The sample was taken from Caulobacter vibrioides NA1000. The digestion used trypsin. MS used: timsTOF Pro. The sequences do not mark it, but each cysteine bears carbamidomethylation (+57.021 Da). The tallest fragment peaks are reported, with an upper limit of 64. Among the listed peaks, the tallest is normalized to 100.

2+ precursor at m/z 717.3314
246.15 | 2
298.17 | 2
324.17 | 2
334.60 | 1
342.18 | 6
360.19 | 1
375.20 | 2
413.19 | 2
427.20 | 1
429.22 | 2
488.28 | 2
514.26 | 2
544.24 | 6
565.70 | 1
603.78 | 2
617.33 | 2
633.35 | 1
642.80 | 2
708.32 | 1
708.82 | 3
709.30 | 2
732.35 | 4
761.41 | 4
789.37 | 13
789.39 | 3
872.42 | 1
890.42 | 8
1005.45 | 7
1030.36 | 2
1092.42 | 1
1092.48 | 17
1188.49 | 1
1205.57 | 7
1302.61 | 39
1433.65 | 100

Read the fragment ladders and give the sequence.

The precursor, m/z 717.3314 with charge state 2+, has neutral mass 1432.648 Da.

The y ladder begins at 19.018 (water plus a proton) and is read from the C-terminus:
y2 246.15: +227.13 = a gap that could be A + R, or L/I + N, or Q + V
y3 375.20: +129.05 = E
y4 488.28: +113.08 = L/I
y5 617.33: +129.05 = E
y6 732.35: +115.02 = D
y7 789.37: +57.02 = G
y8 890.42: +101.05 = T
y9 1005.45: +115.03 = D
y10 1092.48: +87.03 = S
y11 1205.57: +113.09 = L/I
y12 1302.61: +97.04 = P
Final y -> MH+: 131.05 = M

From the N-terminus, the b series, with one proton (1.007) as its origin:
b(n) 342.18: +341.17 = a gap (residues unknown)
b(n) 429.22: +87.04 = S
b(n) 544.24: +115.02 = D
b(n) 1188.49: +644.25 = a gap (residues unknown)
Going from the last b ion to the whole peptide (MH+ minus water): 227.15 = a gap that could be A + R, or K + V

So far the sequence reads MPLSDTGDELE[227.13 Da], with masses in place of the unread parts. Any L could be I.

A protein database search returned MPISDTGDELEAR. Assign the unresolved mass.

227.13: AR, 227.138 by calculation
Total: 1432.650 Da calculated, 1432.648 Da from the precursor.

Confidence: 99%
Annotated peaks: 246.15: y2; 298.17: internal PIS; 324.17: b3-H2O; 342.18: b3; 375.20: y3; 429.22: b4; 488.28: y4; 544.24: b5; 617.33: y5; 642.80: y12-H2O(2+); 708.32: precursor-H2O(2+); 708.82: precursor-NH3(2+); 732.35: y6; 789.37: y7; 872.42: y8-H2O; 890.42: y8; 1005.45: y9; 1092.48: y10; 1188.49: b11; 1205.57: y11; 1302.61: y12; 1433.65: precursor